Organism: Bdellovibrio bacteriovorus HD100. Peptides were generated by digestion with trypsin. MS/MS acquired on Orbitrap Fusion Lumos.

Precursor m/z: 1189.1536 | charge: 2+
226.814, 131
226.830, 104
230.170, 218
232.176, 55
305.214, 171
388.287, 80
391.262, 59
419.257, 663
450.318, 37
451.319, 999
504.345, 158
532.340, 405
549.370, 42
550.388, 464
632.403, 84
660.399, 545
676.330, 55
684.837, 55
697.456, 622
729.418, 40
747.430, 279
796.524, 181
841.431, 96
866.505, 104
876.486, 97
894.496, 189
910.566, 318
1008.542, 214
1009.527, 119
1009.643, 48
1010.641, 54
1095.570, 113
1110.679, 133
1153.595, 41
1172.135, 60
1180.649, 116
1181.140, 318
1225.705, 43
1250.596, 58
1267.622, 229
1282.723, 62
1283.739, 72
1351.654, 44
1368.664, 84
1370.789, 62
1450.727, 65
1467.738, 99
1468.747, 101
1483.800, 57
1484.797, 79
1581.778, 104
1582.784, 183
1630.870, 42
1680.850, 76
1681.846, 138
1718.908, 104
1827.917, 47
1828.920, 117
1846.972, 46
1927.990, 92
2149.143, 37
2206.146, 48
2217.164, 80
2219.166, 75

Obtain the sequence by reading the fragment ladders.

The precursor ion (m/z 1189.1536, charge 2+) has a neutral mass of 2376.293 Da.

y series, read from the C-terminus, beginning at water plus a proton (19.018):
y1 451.319: +432.301 = K(+304.21)
y2 550.388: +99.069 = V
y3 697.456: +147.068 = F
y4 796.524: +99.068 = V
y5 910.566: +114.042 = N
y6 1009.643: +99.077 = V
y7 1110.679: +101.036 = T
y8 1225.705: +115.026 = D
y9 1282.723: +57.018 = G
y11 1483.800: +201.077 = a gap that fits N + S (order open)
y12 1630.870: +147.070 = F
What is left from the last y ion to MH+: 746.43 = residues left unassigned

b series from the N-terminal end, starting value H+ (1.007):
b1 419.257: +418.250 = N with the terminal +304.21
b2 532.340: +113.083 = L/I
b3 660.399: +128.059 = Q
b4 747.430: +87.031 = S
b5 894.496: +147.066 = F
b6 1008.542: +114.046 = N
b7 1095.570: +87.028 = S
b9 1267.622: +172.052 = a gap that fits D + G (order open)
b10 1368.664: +101.042 = T
b11 1467.738: +99.074 = V
b12 1581.778: +114.040 = N
b13 1680.850: +99.072 = V
b14 1827.917: +147.067 = F
Difference between MH+ less water and the last b ion: 531.37 = a gap that fits K(+304.21) + V (order open)

Calculated mass 2376.293 Da; matched peptide [+304.2071]-NIQSFNSGDTVNVFVK[+304.2071]. The steps do not tell L from I, so the letters chosen there are not shown by the ladders.

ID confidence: 0.99
Peak labels: 451.32 = y1 | 419.26 = b1 | 697.46 = y3 | 660.40 = b3 | 550.39 = y2 | 532.34 = b2 | 910.57 = y5 | 747.43 = b4 | 1267.62 = b9 | 1008.54 = b6 | 894.50 = b5 | 1582.78 = b12 iso1 | 796.52 = y4 | 305.21 = whole tag | 504.35 = a2 | 1681.85 = b13 iso1 | 1110.68 = y7 | 1180.65 = precursor-NH3(2+) | 1095.57 = b7 | 866.51 = a5 | 1581.78 = b12 | 1468.75 = b11 iso1 | 1467.74 = b11 | 876.49 = b5-H2O | 1368.66 = b10 | 632.40 = a3 | 1484.80 = y11 iso1 | 1680.85 = b13 | 1282.72 = y9 | 391.26 = a1 | 1250.60 = b9-NH3 | 1483.80 = y11 | 1010.64 = y6 iso1 | 1009.64 = y6 | 1827.92 = b14 | 1351.65 = b10-NH3 | 1225.71 = y8 | 1630.87 = y12 | 729.42 = b4-H2O